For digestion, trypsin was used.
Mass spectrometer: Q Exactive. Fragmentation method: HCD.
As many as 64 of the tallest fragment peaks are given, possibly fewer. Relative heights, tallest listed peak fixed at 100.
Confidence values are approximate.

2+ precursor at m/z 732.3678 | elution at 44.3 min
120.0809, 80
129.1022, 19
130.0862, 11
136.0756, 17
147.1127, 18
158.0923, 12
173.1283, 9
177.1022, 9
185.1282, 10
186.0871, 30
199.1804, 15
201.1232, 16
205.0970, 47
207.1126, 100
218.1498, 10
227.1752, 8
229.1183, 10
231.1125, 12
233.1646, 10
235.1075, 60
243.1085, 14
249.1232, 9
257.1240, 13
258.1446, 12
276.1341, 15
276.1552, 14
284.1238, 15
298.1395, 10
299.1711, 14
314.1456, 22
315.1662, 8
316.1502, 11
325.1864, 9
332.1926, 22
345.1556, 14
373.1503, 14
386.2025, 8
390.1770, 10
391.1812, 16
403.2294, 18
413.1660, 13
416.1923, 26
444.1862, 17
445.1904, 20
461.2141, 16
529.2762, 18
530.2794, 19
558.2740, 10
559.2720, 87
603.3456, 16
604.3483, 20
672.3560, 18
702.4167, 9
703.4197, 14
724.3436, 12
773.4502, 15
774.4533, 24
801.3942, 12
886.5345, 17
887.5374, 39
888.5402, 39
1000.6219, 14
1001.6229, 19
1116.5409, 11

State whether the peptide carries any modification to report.
None to report.

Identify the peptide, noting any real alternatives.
{"SFIDSLEIPADEK": "99%"}

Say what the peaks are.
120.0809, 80 immonium F
129.1022, 19 y1-H2O+
130.0862, 11 y1-NH3+
136.0756, 17 ?
147.1127, 18 y1+
158.0923, 12 ?
173.1283, 9 ?
177.1022, 9 ?
185.1282, 10 ?
186.0871, 30 ?
199.1804, 15 ?
201.1232, 16 ?
205.0970, 47 ?
207.1126, 100 a2+
218.1498, 10 ?
227.1752, 8 ?
229.1183, 10 ?
231.1125, 12 ?
233.1646, 10 ?
235.1075, 60 b2+
243.1085, 14 ?
249.1232, 9 ?
257.1240, 13 ?
258.1446, 12 y2-H2O+
276.1341, 15 ?
276.1552, 14 y2+
284.1238, 15 internal PAD
298.1395, 10 internal IDS-H2O
299.1711, 14 ?
314.1456, 22 ?
315.1662, 8 ?
316.1502, 11 internal IDS
325.1864, 9 ?
332.1926, 22 ?
345.1556, 14 ?
373.1503, 14 ?
386.2025, 8 ?
390.1770, 10 ?
391.1812, 16 y3+
403.2294, 18 ?
413.1660, 13 internal PADE
416.1923, 26 ?
444.1862, 17 ?
445.1904, 20 y4-NH3+
461.2141, 16 ?
529.2762, 18 ?
530.2794, 19 ?
558.2740, 10 ?
559.2720, 87 y5+
603.3456, 16 ?
604.3483, 20 ?
672.3560, 18 y6+
702.4167, 9 ?
703.4197, 14 ?
724.3436, 12 ?
773.4502, 15 ?
774.4533, 24 ?
801.3942, 12 y7+
886.5345, 17 ?
887.5374, 39 ?
888.5402, 39 ?
1000.6219, 14 ?
1001.6229, 19 ?
1116.5409, 11 y10+

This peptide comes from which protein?
Adenylosuccinate lyase (purB, B6EIL0), residues 422 to 434.

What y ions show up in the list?
y1, y2, y3, y5, y6, y7 and y10.

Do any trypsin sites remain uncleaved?
No.

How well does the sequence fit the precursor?
Referenced to the computed m/z of 732.3668, the error is +1.3 ppm.